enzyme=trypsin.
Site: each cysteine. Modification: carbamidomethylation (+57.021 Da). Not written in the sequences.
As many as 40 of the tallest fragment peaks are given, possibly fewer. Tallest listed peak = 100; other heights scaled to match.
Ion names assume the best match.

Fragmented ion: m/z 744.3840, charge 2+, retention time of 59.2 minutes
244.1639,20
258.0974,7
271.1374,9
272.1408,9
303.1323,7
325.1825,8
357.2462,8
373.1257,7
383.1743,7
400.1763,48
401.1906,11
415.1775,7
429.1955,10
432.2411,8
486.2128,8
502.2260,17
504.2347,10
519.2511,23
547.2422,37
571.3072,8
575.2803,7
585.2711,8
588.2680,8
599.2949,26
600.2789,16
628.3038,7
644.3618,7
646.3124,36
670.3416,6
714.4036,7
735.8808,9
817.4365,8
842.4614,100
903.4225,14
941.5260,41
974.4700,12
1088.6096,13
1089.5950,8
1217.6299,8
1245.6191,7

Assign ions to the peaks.
y2 +PK at 244.1639, y3 +I at 357.2462, y6 +EDL at 714.4036, y8 +GA at 842.4614, y9 +V at 941.5260, y10 +F at 1088.6096, y11 +E at 1217.6299, b4 at 271.1374, b5 +E at 400.1763, b6 +F at 547.2422, b7 +V at 646.3124, b10 +GAE at 903.4225, b7-H2O at 628.3038, a6 at 519.2511, prec-NH3++ at 735.8808, internal-AEDL at 429.1955

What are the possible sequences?
- AAGAEFVGAEDLIPK (99%)

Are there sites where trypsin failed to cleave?
None.

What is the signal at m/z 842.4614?
Ion: y8. m/z: 842.4614. Corresponds to the last 8 residues (GAEDLIPK), charge 1+.